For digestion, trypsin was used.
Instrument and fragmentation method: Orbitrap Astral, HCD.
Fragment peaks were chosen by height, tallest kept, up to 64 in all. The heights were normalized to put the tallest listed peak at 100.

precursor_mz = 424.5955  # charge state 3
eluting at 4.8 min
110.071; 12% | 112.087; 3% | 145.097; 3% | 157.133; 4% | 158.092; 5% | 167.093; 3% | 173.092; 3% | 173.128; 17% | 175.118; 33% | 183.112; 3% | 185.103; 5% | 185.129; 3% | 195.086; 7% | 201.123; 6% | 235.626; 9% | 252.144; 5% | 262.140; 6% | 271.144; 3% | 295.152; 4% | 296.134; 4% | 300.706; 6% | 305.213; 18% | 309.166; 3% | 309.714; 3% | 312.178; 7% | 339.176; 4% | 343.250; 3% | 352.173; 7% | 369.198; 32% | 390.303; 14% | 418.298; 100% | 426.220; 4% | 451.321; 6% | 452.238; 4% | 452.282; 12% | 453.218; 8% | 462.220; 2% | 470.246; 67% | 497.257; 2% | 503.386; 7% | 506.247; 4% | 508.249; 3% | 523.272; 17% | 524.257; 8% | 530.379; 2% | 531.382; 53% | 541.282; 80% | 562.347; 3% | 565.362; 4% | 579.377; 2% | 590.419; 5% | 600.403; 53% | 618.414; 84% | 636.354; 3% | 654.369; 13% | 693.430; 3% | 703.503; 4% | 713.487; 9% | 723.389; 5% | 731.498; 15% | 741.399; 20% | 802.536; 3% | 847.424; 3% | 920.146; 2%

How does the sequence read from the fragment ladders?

Given a precursor m/z of 424.5955 and a charge of 3+, the neutral mass equals 1270.765 Da.

Starting from water plus a proton (19.018), the y series reads from the C-terminus:
y1 175.118: +156.100 = R
y2 312.178: +137.060 = H
y3 369.198: +57.020 = G
y4 470.246: +101.048 = T
y5 541.282: +71.036 = A
y6 654.369: +113.087 = L/I
y7 741.399: +87.030 = S
The last y ion falls 530.37 short of MH+, which corresponds to tentatively L/I + L/I, after taking off the terminal +304.21

b ions: N-terminus first, starting mass one proton (1.007):
b1 418.298: +417.291 = L/I with the terminal +304.21
b2 531.382: +113.084 = L/I
b3 618.414: +87.032 = S
b4 731.498: +113.084 = L/I
b5 802.536: +71.038 = A

The peptide comes out as [+304.2071]-LISLATGHR, calculated mass 1270.768 Da. The mass differences alone cannot distinguish L from I.

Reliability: 99%
Assignments:
175.118  y1
312.178  y2
369.198  y3
185.103  y3^2
470.246  y4
235.626  y4^2
541.282  y5
271.144  y5^2
654.369  y6
741.399  y7
418.298  b1
531.382  b2
618.414  b3
731.498  b4
802.536  b5
158.092  y1-17
295.152  y2-17
352.173  y3-17
452.238  y4-18
453.218  y4-17
523.272  y5-18
524.257  y5-17
262.140  y5-18^2
636.354  y6-18
723.389  y7-18
600.403  b3-18
713.487  b4-18
390.303  a1
503.386  a2
590.419  a3
703.503  a4
145.097  internal AT-28
157.133  internal LA-28
167.093  internal GH-28
173.092  internal AT
173.128  internal IS-28
183.112  internal IS-18
185.129  internal LA
195.086  internal GH
201.123  internal IS
296.134  internal TGH
110.071  imm H
112.087  imm R-17
305.213  cleaved tag